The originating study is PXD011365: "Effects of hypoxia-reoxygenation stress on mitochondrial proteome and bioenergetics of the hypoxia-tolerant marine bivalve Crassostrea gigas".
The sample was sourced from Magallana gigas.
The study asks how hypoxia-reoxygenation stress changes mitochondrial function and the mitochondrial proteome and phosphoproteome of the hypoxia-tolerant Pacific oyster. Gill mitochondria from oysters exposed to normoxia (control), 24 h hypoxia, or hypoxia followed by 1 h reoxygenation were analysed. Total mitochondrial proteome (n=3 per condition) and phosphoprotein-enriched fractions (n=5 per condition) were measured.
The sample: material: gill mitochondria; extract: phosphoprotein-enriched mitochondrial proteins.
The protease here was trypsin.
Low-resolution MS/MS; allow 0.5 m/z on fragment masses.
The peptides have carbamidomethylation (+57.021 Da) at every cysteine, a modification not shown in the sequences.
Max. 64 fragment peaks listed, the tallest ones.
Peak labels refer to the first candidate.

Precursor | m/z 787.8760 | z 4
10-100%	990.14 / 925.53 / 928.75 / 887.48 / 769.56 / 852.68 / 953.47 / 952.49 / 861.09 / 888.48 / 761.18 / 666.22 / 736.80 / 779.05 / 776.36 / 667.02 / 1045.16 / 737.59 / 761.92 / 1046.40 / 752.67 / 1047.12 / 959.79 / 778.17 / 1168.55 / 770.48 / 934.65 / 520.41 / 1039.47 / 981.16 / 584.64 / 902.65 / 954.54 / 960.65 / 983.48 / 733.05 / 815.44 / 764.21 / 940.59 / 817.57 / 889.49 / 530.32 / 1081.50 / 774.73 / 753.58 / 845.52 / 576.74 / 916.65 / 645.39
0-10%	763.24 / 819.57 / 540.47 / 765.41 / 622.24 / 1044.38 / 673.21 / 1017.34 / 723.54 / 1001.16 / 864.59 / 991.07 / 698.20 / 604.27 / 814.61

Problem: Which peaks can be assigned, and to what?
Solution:
817.57,y14^2
861.09,y15^2
925.53,y16^2
990.14,y17^2
815.44,b7
887.48,b15^2
1039.47,b9-H2O

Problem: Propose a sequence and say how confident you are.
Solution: EAEDLKENQIEESEELVTKEEESALEK
ID confidence: secure
Alternative assignments: none in contention

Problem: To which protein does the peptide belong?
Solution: Apoptosis-inducing factor 3 (CGI_10006300, K1QFI3), residues 229 to 255 (other genes whose proteins hold it: 3).